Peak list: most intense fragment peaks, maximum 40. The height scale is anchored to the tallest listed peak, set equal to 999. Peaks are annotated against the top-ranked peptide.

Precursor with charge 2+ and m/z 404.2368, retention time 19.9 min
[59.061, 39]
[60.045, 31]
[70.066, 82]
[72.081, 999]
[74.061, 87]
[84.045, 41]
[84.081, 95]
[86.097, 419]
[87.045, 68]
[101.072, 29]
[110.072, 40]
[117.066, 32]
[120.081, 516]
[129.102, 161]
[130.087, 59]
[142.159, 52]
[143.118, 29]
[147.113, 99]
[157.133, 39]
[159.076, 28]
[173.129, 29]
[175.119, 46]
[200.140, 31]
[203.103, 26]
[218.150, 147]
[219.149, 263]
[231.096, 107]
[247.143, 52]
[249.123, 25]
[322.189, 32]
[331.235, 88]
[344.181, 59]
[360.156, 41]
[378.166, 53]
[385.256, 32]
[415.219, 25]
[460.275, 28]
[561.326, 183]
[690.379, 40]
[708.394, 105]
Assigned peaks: y1 = 147.113, y2 = 218.150, y3 = 331.235, y4 = 460.275, y5 = 561.326, y6 = 708.394, b2 = 247.143, y1-H2O = 129.102, y1-NH3 = 130.087, y2-H2O = 200.140, y6-H2O = 690.379, a2 = 219.149, internal-TE-CO = 203.103, internal-TE = 231.096, internal-FT = 249.123, internal-TEI = 344.181, internal-FTE-H2O = 360.156, internal-FTE = 378.166, internal-TEIA = 415.219, imm. V = 72.081, imm. T = 74.061, imm. E-H2O = 84.045, imm. K-NH3 = 84.081, imm. L/I = 86.097, imm. F = 120.081
Proposed sequence: VFTEIAK
Conf.: confident, 99%
Molecular formula: C38H62N8O11
Calculated mass: 806.4538 Da
Explained intensity: 86%
Cleavages seen: 6 of 6
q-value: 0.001
Protein match: 4Fe-4S binding domain protein (ANACAC_03651, B0MJ46)
Protein positions: 15-21
Organism: Anaerostipes caccae
Precursor neutral mass: 806.459 Da
Order taken from the database: none

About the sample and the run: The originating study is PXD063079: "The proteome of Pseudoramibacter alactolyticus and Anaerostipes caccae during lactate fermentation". The study covers Anaerostipes caccae and Pseudoramibacter alactolyticus. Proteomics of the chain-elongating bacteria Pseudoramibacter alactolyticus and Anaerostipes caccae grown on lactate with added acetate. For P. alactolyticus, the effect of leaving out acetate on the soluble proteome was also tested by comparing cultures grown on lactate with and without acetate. Proteins were proteolysed with trypsin. These are HCD spectra acquired on Q Exactive.